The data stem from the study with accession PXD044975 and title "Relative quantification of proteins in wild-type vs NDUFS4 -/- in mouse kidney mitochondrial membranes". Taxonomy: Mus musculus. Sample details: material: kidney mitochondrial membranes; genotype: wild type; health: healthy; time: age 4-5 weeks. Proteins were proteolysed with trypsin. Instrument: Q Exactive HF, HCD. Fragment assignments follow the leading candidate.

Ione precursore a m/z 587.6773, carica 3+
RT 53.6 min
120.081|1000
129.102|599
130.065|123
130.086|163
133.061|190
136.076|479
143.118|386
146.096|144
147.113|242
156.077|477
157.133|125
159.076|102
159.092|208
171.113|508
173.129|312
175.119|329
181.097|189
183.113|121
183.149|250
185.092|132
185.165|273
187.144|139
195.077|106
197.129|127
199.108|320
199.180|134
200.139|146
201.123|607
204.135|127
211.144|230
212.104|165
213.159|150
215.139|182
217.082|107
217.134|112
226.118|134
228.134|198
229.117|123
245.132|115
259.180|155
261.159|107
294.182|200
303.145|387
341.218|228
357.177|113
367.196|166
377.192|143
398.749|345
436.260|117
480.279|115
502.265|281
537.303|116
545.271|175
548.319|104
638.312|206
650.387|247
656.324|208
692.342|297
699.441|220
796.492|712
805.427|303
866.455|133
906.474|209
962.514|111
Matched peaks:
mz,ion
147.113,y1
699.441,y6
796.492,y7
398.749,y7^2
357.177,b3
656.324,b6
866.455,b8
129.102,y1-H2O
130.086,y1-NH3
341.218,y6-H2O^2
638.312,b6-H2O
Call: QEVLADPLVPPQLTIK, probability 85%; or anything else, probability 15%
Precursor error: +1.0 ppm
Matched intensity: 21%
Bond coverage: 6 of 15
From protein: NADH-ubiquinone oxidoreductase 75 kDa subunit, mitochondrial (Ndufs1, Q91VD9)
Location: 677-692
Taxon: Mus musculus
Termini: one end was not made by the enzyme
Residues the ladder does not order: Q1-V3, L4-D6, P7-L8, P11-I15